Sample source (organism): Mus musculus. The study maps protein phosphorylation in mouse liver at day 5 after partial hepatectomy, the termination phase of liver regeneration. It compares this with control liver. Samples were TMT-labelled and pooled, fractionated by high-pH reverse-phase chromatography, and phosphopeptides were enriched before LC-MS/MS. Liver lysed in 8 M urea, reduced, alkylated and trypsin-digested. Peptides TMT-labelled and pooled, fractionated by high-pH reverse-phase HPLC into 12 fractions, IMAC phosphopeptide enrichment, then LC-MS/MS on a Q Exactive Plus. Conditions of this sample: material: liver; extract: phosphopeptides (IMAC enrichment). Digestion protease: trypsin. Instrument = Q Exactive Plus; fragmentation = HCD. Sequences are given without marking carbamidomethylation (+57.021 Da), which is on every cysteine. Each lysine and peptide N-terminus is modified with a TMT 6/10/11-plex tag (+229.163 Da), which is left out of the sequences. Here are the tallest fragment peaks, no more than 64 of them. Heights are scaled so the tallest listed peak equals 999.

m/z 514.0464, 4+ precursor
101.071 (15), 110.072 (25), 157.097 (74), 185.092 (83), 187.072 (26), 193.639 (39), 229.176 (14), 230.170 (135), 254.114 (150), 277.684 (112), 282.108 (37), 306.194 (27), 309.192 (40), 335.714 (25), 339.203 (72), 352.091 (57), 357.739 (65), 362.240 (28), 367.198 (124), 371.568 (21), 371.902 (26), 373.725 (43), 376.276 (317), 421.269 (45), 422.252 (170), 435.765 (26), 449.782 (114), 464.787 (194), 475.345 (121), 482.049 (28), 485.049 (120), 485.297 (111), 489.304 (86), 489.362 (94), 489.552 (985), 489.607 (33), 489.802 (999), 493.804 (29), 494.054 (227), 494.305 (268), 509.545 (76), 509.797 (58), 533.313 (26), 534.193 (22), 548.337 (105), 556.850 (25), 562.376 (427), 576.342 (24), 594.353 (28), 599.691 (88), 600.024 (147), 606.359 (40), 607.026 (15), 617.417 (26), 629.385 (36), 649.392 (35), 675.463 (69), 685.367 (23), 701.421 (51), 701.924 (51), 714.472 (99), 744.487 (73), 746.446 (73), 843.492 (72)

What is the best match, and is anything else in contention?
{"RVS[Phospho]GSGKPPCLK": "98%"}

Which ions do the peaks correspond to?
| m/z | ion |
|---|---|
| 193.639 | b1++ |
| 230.170 | tag ion |
| 277.684 | b3-H3PO4++ |
| 306.194 | b4-H3PO4++ |
| 373.725 | y4++ |
| 376.276 | y1+ |
| 422.252 | y5++ |
| 489.362 | y2+ |
| 489.552 | precursor-H3PO4++++ |
| 489.802 | precursor-H3PO4++++ M+1 |
| 509.545 | precursor-H2O++++ |
| 509.797 | precursor-NH3++++ |
| 556.850 | b7-H3PO4++ |
| 629.385 | y7++ |
| 649.392 | y3+ |
| 701.421 | y9++ |
| 701.924 | y9++ M+1 |
| 746.446 | y4+ |
| 843.492 | y5+ |